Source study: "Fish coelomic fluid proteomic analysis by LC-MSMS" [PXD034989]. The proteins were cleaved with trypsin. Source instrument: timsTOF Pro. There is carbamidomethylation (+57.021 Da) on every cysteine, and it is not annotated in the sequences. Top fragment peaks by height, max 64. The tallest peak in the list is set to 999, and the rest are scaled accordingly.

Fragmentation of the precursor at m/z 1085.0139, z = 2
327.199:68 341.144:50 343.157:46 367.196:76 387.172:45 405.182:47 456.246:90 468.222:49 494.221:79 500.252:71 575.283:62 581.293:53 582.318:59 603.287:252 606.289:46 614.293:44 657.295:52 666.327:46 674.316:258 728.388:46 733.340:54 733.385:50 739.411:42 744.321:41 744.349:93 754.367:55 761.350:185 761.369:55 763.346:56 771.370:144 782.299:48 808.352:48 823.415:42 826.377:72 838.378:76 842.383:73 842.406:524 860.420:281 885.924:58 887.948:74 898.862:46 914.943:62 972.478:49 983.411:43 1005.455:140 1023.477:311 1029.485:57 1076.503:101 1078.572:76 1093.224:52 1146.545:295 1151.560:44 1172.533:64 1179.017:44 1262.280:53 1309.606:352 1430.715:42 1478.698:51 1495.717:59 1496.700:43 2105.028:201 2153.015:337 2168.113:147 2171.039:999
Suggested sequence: DINLM(+15.99)ASVYPELNYYGYK
Probability: 0.90
PTMs: oxidation on M5
Calculated mass: 2168.0136 Da
Error: -0.2 ppm
Cleavages seen: 8 of 17
Measured neutral mass: 2168.013 Da
Residues whose order the peaks leave open: D1-N3, P10-Y15, G16-K18
Fragment matches: 343.157 is b3, 367.196 is y3, 405.182 is int. M(+15.99)ASV, 456.246 is b4, 575.283 is a5, 603.287 is b5, 657.295 is b6-NH3, 674.316 is b6, 744.321 is b7-NH3, 761.350 is b7, 842.406 is b8-H2O, 860.420 is b8, 1005.455 is b9-H2O, 1023.477 is b9, 1076.503 is parent-NH3^2, 1146.545 is y9, 1309.606 is y10, 1478.698 is y12-NH3, 1495.717 is y12